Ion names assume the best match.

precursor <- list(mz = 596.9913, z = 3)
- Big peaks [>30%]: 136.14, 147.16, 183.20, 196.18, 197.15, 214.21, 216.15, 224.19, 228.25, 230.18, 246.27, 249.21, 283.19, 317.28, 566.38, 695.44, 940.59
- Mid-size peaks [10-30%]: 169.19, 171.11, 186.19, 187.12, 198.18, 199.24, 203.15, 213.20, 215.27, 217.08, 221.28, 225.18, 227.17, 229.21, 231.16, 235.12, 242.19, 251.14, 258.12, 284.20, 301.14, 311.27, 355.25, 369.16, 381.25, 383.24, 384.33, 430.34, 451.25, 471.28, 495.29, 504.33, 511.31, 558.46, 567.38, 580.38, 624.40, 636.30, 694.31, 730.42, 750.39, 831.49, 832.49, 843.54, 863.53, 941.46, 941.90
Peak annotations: 147.16 -> y(1) +K, 246.27 -> y(2) +V, 317.28 -> y(3) +A, 430.34 -> y(4) +I, 558.46 -> y(5) +Q, 730.42 -> y(7) +GD, 843.54 -> y(8) +L, 940.59 -> y(9) +P, 471.28 -> y(9)++, 242.19 -> b(2) +QL, 355.25 -> b(3) +I, 228.25 -> y(2)-H2O, 224.19 -> b(2)-H2O, 566.38 -> b(5)-H2O, 214.21 -> a(2), 941.46 -> y(9) iso1
Candidate sequences:
  QLINDQHPLGDQIAVK - near certain
PTMs: none
Formula: C78H129N23O25
Calculated mass: 1787.9530 Da
Mass error: -0.5 ppm
Matched intensity: 33%
Precursor neutral mass: 1787.952 Da
Residues whose order the peaks leave open: Q1-L2, N4-H7, G10-D11

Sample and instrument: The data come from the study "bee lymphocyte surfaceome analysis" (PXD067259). Origin (species): Apis mellifera. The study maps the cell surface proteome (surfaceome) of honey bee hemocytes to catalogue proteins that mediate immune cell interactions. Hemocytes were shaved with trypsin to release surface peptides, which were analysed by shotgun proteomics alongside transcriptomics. Conditions of this sample: material: hemocytes; extract: cell-surface tryptic shaving peptides. The digestion used trypsin. Setup: Orbitrap Exploris 240, HCD. MS2 resolution: low (0.5 m/z tolerance).